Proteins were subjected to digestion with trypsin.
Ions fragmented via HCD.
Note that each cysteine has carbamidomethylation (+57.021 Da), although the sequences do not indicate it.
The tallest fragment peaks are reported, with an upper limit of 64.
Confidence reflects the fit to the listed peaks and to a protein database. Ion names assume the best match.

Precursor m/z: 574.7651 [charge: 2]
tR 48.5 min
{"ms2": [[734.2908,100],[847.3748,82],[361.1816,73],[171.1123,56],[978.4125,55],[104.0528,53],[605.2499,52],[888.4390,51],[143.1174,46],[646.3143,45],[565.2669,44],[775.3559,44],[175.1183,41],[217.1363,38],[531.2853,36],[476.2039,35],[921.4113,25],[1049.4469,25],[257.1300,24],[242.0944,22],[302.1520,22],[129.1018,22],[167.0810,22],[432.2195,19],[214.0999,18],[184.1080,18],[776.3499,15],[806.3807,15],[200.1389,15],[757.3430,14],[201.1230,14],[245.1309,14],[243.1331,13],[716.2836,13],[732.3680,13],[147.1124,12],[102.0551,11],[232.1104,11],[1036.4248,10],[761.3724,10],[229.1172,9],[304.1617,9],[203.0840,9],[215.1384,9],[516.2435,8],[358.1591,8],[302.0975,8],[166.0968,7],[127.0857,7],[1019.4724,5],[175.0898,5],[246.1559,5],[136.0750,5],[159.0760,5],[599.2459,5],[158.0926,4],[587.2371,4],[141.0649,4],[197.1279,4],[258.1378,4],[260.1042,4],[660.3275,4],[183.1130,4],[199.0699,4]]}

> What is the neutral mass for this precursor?
Computed: 1147.516 Da. Method: (m/z − 1.00728) × 2.

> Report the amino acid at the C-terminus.
The residue is arginine (R).

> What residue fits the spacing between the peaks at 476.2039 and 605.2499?
Here the gap is 129.0460, a match for glutamate (E) with its residue mass of 129.0426.

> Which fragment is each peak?
- y1, 175.12
- y2, 304.16
- y3, 361.18
- y4, 476.20
- y5, 605.25
- y6, 734.29
- y7, 847.37
- y8, 978.41
- y9, 1049.45
- b2, 171.11
- b3, 302.15
- y1-NH3, 158.09
- y5-H2O, 587.24
- y6-H2O, 716.28
- a2, 143.12
- int. AM-CO, 175.09
- int. AM, 203.08
- int. LE-CO, 215.14
- int. ML-CO, 217.14
- int. LE, 243.13
- int. ML, 245.13
- int. EN[+0.9840]G, 302.10
- imm E, 102.06
- imm M, 104.05

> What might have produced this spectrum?
VAMLEEN[+0.9840]GER (near certain, 99%)

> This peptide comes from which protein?
NudC domain-containing protein 3 (NUDCD3, Q8IVD9), residues 226 to 235.